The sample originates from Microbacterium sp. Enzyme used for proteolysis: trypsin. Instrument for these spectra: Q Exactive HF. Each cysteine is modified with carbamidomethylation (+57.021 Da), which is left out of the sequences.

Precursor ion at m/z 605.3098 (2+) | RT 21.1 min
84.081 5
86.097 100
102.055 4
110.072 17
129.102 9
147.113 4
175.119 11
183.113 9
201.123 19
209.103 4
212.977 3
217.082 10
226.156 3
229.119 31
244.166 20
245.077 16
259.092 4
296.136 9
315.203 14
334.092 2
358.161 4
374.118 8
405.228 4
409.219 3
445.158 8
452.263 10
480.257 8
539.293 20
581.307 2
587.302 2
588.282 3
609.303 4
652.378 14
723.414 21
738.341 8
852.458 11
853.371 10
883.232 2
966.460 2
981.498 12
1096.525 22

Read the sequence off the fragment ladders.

From precursor m/z 605.3098 and charge 2+, the neutral mass comes to 1208.605 Da.

The y series goes from the C-terminus, and its starting value is water plus a proton (19.018):
y1 147.113: +128.095 = K
y2 244.166: +97.053 = P
y3 315.203: +71.037 = A
y4 452.263: +137.060 = H
y5 539.293: +87.030 = S
y6 652.378: +113.085 = L/I
y7 723.414: +71.036 = A
y8 852.458: +129.044 = E
y9 981.498: +129.040 = E
y10 1096.525: +115.027 = D
MH+ - last y ion: 113.09 = L/I

b ions read from the N-terminal end; the starting point is a proton (1.007):
b2 229.119: +228.112 = perhaps D + L/I, or E + V, or M + P (order unknown)
b3 358.161: +129.042 = E
b 966.460: +608.299 = an unread stretch
Difference between MH+ less water and the last b ion: 225.14 = perhaps K + P (order unknown)

The peptide IDEEALSHAPK is the match, with a theoretical mass of 1208.604 Da. Caveat: nothing in these steps tells L from I.

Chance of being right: 99%
Labelled peaks:
- 147.113: y1
- 244.166: y2
- 315.203: y3
- 452.263: y4
- 539.293: y5
- 652.378: y6
- 723.414: y7
- 852.458: y8
- 981.498: y9
- 1096.525: y10
- 229.119: b2
- 358.161: b3
- 966.460: b9
- 129.102: y1-H2O
- 226.156: y2-H2O
- 201.123: a2
- 209.103: HA internal
- 217.082: DE-CO internal
- 245.077: DE internal
- 259.092: EE internal
- 296.136: SHA internal
- 374.118: DEE internal
- 409.219: ALSH internal
- 445.158: DEEA internal
- 84.081: immonium K-NH3
- 86.097: immonium L/I
- 102.055: immonium E
- 110.072: immonium H